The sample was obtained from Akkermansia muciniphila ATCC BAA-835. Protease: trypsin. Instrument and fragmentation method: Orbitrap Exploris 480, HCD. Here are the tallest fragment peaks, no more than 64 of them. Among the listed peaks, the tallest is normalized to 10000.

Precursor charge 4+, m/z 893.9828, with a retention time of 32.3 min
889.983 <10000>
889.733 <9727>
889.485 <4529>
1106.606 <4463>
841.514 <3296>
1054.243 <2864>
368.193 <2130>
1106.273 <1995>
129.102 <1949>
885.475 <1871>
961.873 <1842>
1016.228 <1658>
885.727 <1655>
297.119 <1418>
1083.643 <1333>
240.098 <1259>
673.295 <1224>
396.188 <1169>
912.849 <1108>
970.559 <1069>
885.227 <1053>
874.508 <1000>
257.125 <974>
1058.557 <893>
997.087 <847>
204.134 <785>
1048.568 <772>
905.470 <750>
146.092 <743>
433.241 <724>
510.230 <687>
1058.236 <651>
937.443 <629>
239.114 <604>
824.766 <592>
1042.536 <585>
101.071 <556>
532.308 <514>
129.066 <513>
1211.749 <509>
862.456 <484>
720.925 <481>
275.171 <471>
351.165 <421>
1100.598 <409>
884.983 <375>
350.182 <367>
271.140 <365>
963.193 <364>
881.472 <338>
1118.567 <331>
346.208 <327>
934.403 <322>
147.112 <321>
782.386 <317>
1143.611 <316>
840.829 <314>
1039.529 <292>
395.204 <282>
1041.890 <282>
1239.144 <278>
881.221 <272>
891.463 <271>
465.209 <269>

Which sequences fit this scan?
QQGVNYFDTSGNRIPVDLKTQKLEPLVVSAAGK, 0.99

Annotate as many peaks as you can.
precursor-NH3(4+) iso1 at 889.983; precursor-NH3(4+) at 889.733; precursor-H2O(4+) at 889.485; y31(3+) iso1 at 1106.606; y9 at 841.514; y29(3+) at 1054.243; y31(3+) at 1106.273; y1-H2O at 129.102; y27(3+) at 961.873; y28(3+) at 1016.228; b3-NH3 at 297.119; y11 at 1083.643; b2-NH3 at 240.098; b6-NH3 at 673.295; b4-NH3 at 396.188; y26(3+) at 912.849; y10 at 970.559; y25(3+) at 874.508; b2 at 257.125; y19(2+) at 997.087; y2 at 204.134; y5 at 433.241; b5-NH3 at 510.230; b17-H2O(2+) at 937.443; b2-H2O at 239.114; a1 at 101.071; y6 at 532.308; int. AG at 129.066; y12 at 1211.749; y14(2+) at 720.925; y3 at 275.171; int. GVN at 271.140; y4 at 346.208; b8-H2O at 934.403; y1 at 147.112; y24(3+) at 840.829; b4-H2O at 395.204

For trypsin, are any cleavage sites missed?
After R13, K19 and K22; 3 in total.